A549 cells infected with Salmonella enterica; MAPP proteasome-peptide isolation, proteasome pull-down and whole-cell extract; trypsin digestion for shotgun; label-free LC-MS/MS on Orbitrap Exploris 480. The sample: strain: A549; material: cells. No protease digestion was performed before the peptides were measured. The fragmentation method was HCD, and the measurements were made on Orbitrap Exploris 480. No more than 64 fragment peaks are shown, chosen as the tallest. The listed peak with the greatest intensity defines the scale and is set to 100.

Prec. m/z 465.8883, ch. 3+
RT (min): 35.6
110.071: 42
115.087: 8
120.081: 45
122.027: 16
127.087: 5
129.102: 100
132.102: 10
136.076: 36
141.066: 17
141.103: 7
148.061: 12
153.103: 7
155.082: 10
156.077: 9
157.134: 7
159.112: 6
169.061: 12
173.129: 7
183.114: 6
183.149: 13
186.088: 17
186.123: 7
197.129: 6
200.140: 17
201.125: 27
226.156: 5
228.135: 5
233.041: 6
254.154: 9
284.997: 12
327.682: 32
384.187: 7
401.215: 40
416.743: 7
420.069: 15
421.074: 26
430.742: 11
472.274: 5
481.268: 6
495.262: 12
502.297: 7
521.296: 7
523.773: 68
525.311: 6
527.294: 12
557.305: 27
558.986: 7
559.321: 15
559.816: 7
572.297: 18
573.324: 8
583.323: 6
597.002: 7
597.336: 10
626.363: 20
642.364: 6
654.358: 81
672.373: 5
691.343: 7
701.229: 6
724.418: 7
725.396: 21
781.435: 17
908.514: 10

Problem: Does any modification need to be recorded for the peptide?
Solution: Nope.

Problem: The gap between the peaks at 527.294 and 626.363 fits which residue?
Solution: Gap 99.069: valine (V), residue mass 99.068.

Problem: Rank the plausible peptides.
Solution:
* RLQEVPHEGPMC [99%]

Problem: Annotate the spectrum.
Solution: 110.071 (H immonium) | 122.027 (y1) | 127.087 (b2-NH3^2) | 430.742 (b7^2) | 495.262 (b8^2) | 523.773 (b9^2) | 527.294 (b4) | 572.297 (b10^2) | 626.363 (b5)

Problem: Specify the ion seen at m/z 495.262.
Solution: m/z 495.262 corresponds to b8^2, i.e. the first 8 residues (RLQEVPHE), charge 2+.

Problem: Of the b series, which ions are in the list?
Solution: b4, b5, b7, b8, b9 and b10.